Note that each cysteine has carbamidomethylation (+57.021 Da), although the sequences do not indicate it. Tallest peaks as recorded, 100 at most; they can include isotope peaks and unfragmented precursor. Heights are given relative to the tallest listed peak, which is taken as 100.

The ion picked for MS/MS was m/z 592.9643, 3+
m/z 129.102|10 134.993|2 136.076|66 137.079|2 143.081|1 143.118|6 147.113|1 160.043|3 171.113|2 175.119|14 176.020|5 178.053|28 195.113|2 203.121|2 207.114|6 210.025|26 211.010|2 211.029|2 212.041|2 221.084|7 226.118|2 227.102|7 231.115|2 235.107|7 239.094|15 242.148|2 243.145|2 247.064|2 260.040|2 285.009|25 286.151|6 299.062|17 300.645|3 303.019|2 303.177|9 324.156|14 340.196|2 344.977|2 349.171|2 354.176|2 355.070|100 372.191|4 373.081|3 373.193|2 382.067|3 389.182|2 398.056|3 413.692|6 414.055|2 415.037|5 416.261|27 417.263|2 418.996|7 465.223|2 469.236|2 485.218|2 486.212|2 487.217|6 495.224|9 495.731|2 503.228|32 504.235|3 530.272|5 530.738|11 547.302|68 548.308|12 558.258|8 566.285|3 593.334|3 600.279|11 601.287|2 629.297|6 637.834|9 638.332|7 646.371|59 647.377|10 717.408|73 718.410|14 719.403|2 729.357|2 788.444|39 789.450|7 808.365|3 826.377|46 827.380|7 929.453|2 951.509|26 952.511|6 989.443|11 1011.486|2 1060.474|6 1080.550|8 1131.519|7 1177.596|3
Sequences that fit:
1. NKEMPPEYAAVMIQR: secure, 99%
PTMs: none
Molecular formula: C77H125N21O23S2
Calculated monoisotopic mass: 1775.8699 Da
Mass error: +0.7 ppm
Bond coverage: 13 of 14
Measured neutral mass: 1775.871 Da
Residues whose order the peaks leave open: N1-K2
Ions assigned:
136.076 immonium Y
137.079 immonium Y isotope
143.081 internal AA
143.118 internal AV-CO
171.113 internal AV
175.119 y1+
195.113 internal PP
203.121 internal VM-CO
207.114 internal YA-CO
226.118 b2-NH3+
227.102 internal PE
231.115 internal VM
235.107 internal YA
242.148 internal IQ
243.145 b2+
286.151 y2-NH3+
300.645 b5++
303.177 y2+
324.156 internal PPE
349.171 b6++
354.176 b3-H2O+
372.191 b3+
373.193 internal MIQ
413.692 b7++
416.261 y3+
417.263 y3+ isotope
469.236 y12+++
485.218 b4-H2O+
487.217 internal PPEY
495.224 b8++
495.731 b8++ isotope
503.228 b4+
504.235 b4+ isotope
530.272 y4-NH3+
530.738 b9++
547.302 y4+
548.308 y4+ isotope
558.258 internal PPEYA
600.279 b5+
601.287 b5+ isotope
629.297 internal PPEYAA
637.834 y11++
638.332 y11++ isotope
646.371 y5+
647.377 y5+ isotope
717.408 y6+
718.410 y6+ isotope
788.444 y7+
789.450 y7+ isotope
808.365 b7-H2O+
826.377 b7+
827.380 b7+ isotope
951.509 y8+
952.511 y8+ isotope
989.443 b8+
1060.474 b9+
1080.550 y9+
1131.519 b10+
1177.596 y10+

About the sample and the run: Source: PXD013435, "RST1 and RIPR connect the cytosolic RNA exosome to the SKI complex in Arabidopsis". Taxonomy: Arabidopsis thaliana. Sample details: strain: Col-0; material: flower buds. The digesting enzyme was trypsin. Source instrument: Q Exactive.